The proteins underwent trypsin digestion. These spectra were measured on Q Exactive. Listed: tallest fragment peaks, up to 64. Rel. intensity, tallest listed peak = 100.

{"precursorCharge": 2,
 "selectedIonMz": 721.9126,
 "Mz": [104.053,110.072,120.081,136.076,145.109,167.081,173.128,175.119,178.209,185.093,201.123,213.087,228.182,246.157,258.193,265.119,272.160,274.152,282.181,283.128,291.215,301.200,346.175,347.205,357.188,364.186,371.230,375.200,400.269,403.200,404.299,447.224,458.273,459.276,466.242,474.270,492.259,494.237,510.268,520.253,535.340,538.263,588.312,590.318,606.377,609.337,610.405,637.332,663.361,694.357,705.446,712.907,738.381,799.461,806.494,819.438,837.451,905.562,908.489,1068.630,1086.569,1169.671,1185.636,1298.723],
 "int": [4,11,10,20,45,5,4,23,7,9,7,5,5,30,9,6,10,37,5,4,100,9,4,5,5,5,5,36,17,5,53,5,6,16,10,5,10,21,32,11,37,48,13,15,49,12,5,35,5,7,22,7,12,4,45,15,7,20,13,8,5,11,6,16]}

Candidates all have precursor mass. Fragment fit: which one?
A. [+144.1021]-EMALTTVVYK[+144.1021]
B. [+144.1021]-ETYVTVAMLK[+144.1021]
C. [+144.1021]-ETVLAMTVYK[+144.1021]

Chosen: B ([+144.1021]-ETYVTVAMLK[+144.1021]). Matching the b and y ions to the spectrum gives 3 for A, 16 for B and 6 for C.

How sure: 0.99
Labelled peaks:
104.05: imm. M
136.08: imm. Y
145.11: cleaved tag
173.13: internal VT-28
201.12: internal VT
246.16: a1
265.12: internal TY
272.16: internal TVA
274.15: b1
291.22: y1
346.18: internal TYV-18
347.21: a2
357.19: b2-18
364.19: internal TYV
371.23: internal VTVA
375.20: b2
403.20: internal TVAM
404.30: y2
510.27: a3
520.25: b3-18
535.34: y3
538.26: b3
606.38: y4
609.34: a4
637.33: b4
705.45: y5
712.91: prec-18^2
738.38: b5
806.49: y6
819.44: b6-18
837.45: b6
905.56: y7
908.49: b7
1068.63: y8
1169.67: y9